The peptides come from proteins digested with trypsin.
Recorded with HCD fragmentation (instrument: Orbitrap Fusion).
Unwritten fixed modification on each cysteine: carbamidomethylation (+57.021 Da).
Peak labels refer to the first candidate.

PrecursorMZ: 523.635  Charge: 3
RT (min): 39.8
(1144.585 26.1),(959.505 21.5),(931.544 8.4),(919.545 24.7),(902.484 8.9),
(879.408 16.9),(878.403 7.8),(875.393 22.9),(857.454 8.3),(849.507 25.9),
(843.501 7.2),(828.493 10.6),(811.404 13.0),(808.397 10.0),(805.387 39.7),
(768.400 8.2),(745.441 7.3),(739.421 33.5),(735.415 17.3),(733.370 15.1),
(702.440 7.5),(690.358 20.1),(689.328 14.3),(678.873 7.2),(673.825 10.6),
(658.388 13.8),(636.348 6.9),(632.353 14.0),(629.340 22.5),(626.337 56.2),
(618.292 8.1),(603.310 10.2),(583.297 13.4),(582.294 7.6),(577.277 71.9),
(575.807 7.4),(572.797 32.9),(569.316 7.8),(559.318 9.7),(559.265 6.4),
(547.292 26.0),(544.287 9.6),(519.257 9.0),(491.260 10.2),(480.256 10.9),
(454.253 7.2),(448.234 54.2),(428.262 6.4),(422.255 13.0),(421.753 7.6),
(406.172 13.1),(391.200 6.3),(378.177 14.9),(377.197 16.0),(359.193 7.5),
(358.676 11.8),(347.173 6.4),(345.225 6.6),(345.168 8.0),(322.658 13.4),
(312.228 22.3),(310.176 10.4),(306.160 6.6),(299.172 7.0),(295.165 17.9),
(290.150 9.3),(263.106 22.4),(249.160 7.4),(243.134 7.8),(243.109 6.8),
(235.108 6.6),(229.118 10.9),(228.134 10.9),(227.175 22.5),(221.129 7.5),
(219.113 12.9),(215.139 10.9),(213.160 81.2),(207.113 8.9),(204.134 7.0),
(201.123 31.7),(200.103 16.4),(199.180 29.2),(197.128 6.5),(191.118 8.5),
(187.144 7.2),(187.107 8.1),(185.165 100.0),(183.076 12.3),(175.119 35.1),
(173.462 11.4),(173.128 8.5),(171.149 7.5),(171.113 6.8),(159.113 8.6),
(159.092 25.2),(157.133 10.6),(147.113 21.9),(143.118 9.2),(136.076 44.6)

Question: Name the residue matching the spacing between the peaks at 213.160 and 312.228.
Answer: Here the gap is 99.068, a match for valine (V) with its residue mass of 99.068.

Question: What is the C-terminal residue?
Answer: R, that is, arginine.

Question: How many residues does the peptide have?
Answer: It contains 16 residues.

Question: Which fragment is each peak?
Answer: 175.119 is y1 +R; 345.225 is y3 +AV; 569.316 is y5 +SH; 626.337 is y6 +G; 739.421 is y7 +I; 902.484 is y8 +Y; 959.505 is y9 +G; 480.256 is y9(2+); 544.287 is y11(2+) +GA; 1144.585 is y12 +G; 572.797 is y12(2+); 629.340 is y13(2+) +I; 678.873 is y14(2+) +V; 735.415 is y15(2+) +L; 213.160 is b2 +VL; 312.228 is b3 +V; 185.165 is a2; 228.134 is int. IGG; 243.109 is int. GGAG; 299.172 is int. IGGA; 391.200 is int. GYIG; 136.076 is immonium Y

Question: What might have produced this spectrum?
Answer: VLVIGGAGYIGSHAVR
How sure: confident
Probable second peptide in the scan: M[Oxidation]KDLNAADIEAAMR/3 at m/z 522.25, with 306.160 is y2; 377.197 is y3; 448.234 is y4; 577.277 is y5; 618.292 is b5; 689.328 is b6; 690.358 is y6; 805.387 is y7; 875.393 is b8